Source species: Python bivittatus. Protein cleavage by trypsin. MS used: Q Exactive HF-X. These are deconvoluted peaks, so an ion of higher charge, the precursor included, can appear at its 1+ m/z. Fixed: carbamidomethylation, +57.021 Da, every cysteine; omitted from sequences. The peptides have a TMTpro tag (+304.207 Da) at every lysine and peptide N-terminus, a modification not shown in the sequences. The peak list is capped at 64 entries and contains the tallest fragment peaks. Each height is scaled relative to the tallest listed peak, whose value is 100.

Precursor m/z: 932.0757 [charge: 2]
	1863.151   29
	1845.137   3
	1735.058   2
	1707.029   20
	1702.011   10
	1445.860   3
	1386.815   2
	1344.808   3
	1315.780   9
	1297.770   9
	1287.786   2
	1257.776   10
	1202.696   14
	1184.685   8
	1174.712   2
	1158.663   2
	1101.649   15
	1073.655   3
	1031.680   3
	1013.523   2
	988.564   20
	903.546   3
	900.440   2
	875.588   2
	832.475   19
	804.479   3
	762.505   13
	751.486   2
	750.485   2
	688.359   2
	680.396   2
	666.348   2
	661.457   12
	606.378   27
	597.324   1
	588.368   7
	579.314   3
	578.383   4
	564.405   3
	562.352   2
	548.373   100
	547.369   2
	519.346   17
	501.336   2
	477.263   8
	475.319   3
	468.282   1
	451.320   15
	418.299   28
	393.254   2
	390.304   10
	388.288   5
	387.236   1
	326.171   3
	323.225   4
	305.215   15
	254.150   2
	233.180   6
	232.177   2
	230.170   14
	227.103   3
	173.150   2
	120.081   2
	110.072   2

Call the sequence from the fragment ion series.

For precursor m/z 932.0757 and charge 2+: neutral mass 1862.137 Da.

y series | from C-terminus | start H2O + H+ (19.018):
y1 451.320: +432.302 = K(+304.21)
y2 548.373: +97.053 = P
y3 661.457: +113.084 = L/I
y4 762.505: +101.048 = T
y5 875.588: +113.083 = L/I
y? 1031.680: +156.092 = a mass that would fit R, or G + V
y? 1257.776: +226.096 = a mass that would fit E + P
y? 1344.808: +87.032 = S
y? 1445.860: +101.052 = T
Subtracting the last y ion from MH+: 417.28 = L/I with the terminal +304.21

b series, N-terminal end first, starting from the mass of a proton (1.007):
b1 418.299: +417.292 = L/I with the terminal +304.21
b2 519.346: +101.047 = T
b3 606.378: +87.032 = S
b5 832.475: +226.097 = a mass that would fit E + P
b? 988.564: +156.089 = a mass that would fit R, or G + V
b? 1101.649: +113.085 = L/I
b? 1202.696: +101.047 = T
b? 1315.780: +113.084 = L/I
Last b ion to MH+ minus water: 529.35 = a mass that would fit K(+304.21) + P

The steps fix LTS{226.097}{156.089}LTLPK, where a mass stands for residues that they leave open. L stands for leucine or isoleucine, which have the same mass.

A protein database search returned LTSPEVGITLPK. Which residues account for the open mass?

PE weighs 226.095, for the gap of 226.097.
VG weighs 156.090, for the gap of 156.089.
Total: 1862.137 Da calculated, 1862.137 Da from the precursor.

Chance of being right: 99%
Identified fragments: 451.320 y1, 548.373 y2, 661.457 y3, 762.505 y4, 875.588 y5, 1031.680 y7, 1257.776 y9, 1344.808 y10, 1445.860 y11, 418.299 b1, 519.346 b2, 606.378 b3, 832.475 b5, 988.564 b7, 1101.649 b8, 1202.696 b9, 1315.780 b10, 501.336 b2-H2O, 588.368 b3-H2O, 1184.685 b9-H2O, 1297.770 b10-H2O, 390.304 a1, 578.383 a3, 804.479 a5, 1073.655 a8, 1287.786 a10, 1863.151 precursor, 227.103 PE internal, 326.171 PEV internal, 597.324 PEVGIT internal, 305.215 intact tag